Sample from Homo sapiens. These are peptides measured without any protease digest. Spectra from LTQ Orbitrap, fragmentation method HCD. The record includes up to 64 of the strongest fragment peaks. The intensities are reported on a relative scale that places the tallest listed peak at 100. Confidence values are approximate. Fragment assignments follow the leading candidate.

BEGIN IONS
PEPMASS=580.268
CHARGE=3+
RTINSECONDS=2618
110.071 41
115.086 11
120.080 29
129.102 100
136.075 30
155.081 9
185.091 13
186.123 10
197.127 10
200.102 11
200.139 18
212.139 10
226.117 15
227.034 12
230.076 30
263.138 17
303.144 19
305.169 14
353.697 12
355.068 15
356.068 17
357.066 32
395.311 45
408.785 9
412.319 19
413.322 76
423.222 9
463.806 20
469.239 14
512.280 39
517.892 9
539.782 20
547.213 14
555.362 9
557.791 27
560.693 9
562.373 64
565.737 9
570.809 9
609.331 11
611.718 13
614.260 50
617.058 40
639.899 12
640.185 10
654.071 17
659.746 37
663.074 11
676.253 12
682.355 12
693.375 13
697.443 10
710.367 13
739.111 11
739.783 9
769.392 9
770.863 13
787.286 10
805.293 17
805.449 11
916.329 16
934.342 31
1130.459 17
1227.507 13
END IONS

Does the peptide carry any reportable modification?
No modification to report.

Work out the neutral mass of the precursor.
In daltons, 1737.782, from (m/z − 1.00728) × 3.

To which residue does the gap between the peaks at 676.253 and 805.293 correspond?
Delta = 129.040; match: glutamate (E) (residue mass 129.043).

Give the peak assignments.
303.144 = y2 +HF, 547.213 = y4 +DE, 676.253 = y5 +E, 805.293 = y6 +E, 934.342 = y7 +E, 1130.459 = y9 +PV, 565.737 = y9 2+, 1227.507 = y10 +P, 614.260 = y10 2+, 200.139 = b2 +AK, 512.280 = b5 +SPQ, 609.331 = b6 +P, 305.169 = b6 2+, 353.697 = b7 2+ +P, 805.449 = b8 +V, 787.286 = y6-H2O, 916.329 = y7-H2O, 423.222 = int(PPVE), 110.071 = Imm-H, 120.080 = Imm-F

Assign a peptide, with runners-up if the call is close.
#1 AKSPQPPVEEEDEHF (near certain, 99%)

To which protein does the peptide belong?
Heterogeneous nuclear ribonucleoprotein U (HNRNPU, Q00839), residues 269 to 283.

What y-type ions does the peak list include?
y2, y4, y5, y6, y7, y9 and y10.

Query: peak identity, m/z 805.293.
m/z 805.293 corresponds to y6, i.e. the last 6 residues (EEDEHF), charge 1+.

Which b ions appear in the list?
b2, b5, b6, b7 and b8.